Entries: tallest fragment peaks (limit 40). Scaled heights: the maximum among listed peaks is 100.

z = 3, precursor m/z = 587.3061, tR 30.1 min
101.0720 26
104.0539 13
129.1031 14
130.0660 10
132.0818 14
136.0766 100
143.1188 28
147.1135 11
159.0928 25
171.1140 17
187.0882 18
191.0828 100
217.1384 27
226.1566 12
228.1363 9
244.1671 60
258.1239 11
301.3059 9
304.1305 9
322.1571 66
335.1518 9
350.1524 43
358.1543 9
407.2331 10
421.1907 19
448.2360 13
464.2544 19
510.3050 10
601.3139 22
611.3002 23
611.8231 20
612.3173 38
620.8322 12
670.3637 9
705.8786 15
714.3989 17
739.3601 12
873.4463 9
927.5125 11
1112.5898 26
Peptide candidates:
1. YWAVQGQNVLHGYPK (very strong)
Mods: none
Mass error: +7.0 ppm
Bonds covered: 11 of 14
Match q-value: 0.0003
Assignments: 136.08 = Y immonium, 322.16 = a2+, 244.17 = y2+, 350.15 = b2+, 612.32 = y11-NH3++, 143.12 = internal-AV-CO, 1112.59 = y10+, 101.07 = Q immonium, 159.09 = W immonium, 601.31 = y5+, 464.25 = y4+, 421.19 = b3+, 714.40 = y6+, 171.11 = internal-AV, 705.88 = y13++, 129.10 = y1-H2O+, 226.16 = y2-H2O+, 620.83 = y11++, 927.51 = y8+, 258.12 = internal-WA, 147.11 = y1+, 407.23 = y3+, 228.14 = internal-VQ, 670.36 = y12++, 358.15 = internal-HGY

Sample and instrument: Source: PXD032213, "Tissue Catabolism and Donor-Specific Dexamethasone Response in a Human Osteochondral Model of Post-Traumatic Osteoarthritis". Source organism: Homo sapiens. Recorded for this sample: material: explant culture medium; clinical group: normal (Collins grade 0-1); treatment: mechanical injury + TNF-alpha/IL-6/sIL-6R; dose: 60% strain impact; 25 ng/mL TNF-alpha + 50 ng/mL IL-6 + 250 ng/mL sIL-6R; time: pooled medium days 3-21; medium: low-glucose phenol red-free DMEM. Enzymatic digestion was performed using trypsin. Note that the data were acquired on Q Exactive HF-X with HCD fragmentation.